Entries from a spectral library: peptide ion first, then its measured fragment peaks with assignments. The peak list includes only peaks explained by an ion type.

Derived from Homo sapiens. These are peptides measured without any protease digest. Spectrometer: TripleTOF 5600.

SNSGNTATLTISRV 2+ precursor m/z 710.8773
202.08 -> I=35 b2;
328.12 -> I=22 b4-18;
361.22 -> I=44 y3;
474.30 -> I=41 y4;
575.35 -> I=38 y5;
688.43 -> I=28 y6;
789.48 -> I=100 y7;
860.52 -> I=60 y8;
961.57 -> I=49 y9;
1075.61 -> I=23 y10;
1132.64 -> I=15 y11;
1201.66 -> I=38 y12-18;
1219.66 -> I=42 y12
Confidence: confident, 99%

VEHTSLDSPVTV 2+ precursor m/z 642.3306
110.07 -> I=20 immonium H;
201.12 -> I=24 a2;
219.13 -> I=100 y2;
284.16 -> I=27 SPV internal;
298.17 -> I=18 PVT internal;
366.18 -> I=20 b3;
415.25 -> I=13 y4;
526.27 -> I=21 a5;
536.24 -> I=20 b5-18;
554.25 -> I=16 b5;
583.79 -> I=17 b11^2;
599.28 -> I=24 y6-18;
667.35 -> I=14 b6;
782.36 -> I=30 b7;
851.39 -> I=44 b8-18;
869.41 -> I=46 b8;
948.45 -> I=22 b9-18;
966.47 -> I=15 b9;
1065.52 -> I=64 b10
Confidence: confident, 99%

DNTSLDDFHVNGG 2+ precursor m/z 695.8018
230.08 -> I=100 b2;
331.12 -> I=24 b3;
400.14 -> I=36 b4-18;
400.16 -> I=24 DFH internal;
483.23 -> I=47 y5;
515.18 -> I=33 DDFH internal;
572.25 -> I=29 y11-18^2;
613.27 -> I=29 y6-17;
630.30 -> I=38 y6;
745.33 -> I=28 y7;
860.35 -> I=47 y8;
973.43 -> I=31 y9;
1043.44 -> I=29 y10-17;
1060.47 -> I=25 y10
Confidence: confident, 99%

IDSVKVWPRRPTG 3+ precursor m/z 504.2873
201.12 -> I=14 a2;
203.07 -> I=7 DS internal;
228.17 -> I=6 VK internal;
229.12 -> I=23 b2;
274.14 -> I=7 y3;
298.14 -> I=5 b3-18;
397.20 -> I=6 b4-18;
414.27 -> I=6 SVKV internal;
428.25 -> I=25 y11^3;
430.24 -> I=6 y4;
435.24 -> I=8 y7^2;
466.59 -> I=13 y12^3;
484.77 -> I=11 y8^2;
498.29 -> I=18 precursor-18^3;
540.31 -> I=6 y9-17^2;
548.82 -> I=36 y9^2;
598.36 -> I=7 y10^2;
633.36 -> I=6 y11-17^2;
641.87 -> I=80 y11^2;
666.37 -> I=32 y6-17;
683.41 -> I=8 y6;
699.39 -> I=100 y12^2;
852.45 -> I=21 y7-17;
869.48 -> I=8 y7;
951.51 -> I=9 y8-17;
968.54 -> I=6 y8;
1079.62 -> I=9 y9-17;
1096.65 -> I=8 y9;
1195.72 -> I=8 y10;
1379.76 -> I=14 y12-18
Confidence: confident, 99%

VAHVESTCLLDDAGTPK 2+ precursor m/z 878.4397
110.07 -> I=50 immonium H;
244.17 -> I=34 y2;
290.17 -> I=19 b3-18;
308.17 -> I=100 b3;
384.22 -> I=10 y4-18;
407.24 -> I=36 b4;
437.21 -> I=12 AHVE internal;
473.27 -> I=18 y5;
536.28 -> I=11 b5;
588.30 -> I=11 y6;
685.30 -> I=11 y7-18;
703.32 -> I=15 y7;
793.39 -> I=20 y15^2;
940.46 -> I=12 b9;
1032.51 -> I=11 y10;
1133.55 -> I=13 y11;
1202.56 -> I=13 y12-18;
1220.58 -> I=13 y12;
1331.61 -> I=12 y13-18;
1349.63 -> I=54 y13;
1411.65 -> I=18 b14;
1448.69 -> I=20 y14;
1755.87 -> I=41 precursor
Confidence: confident, 99%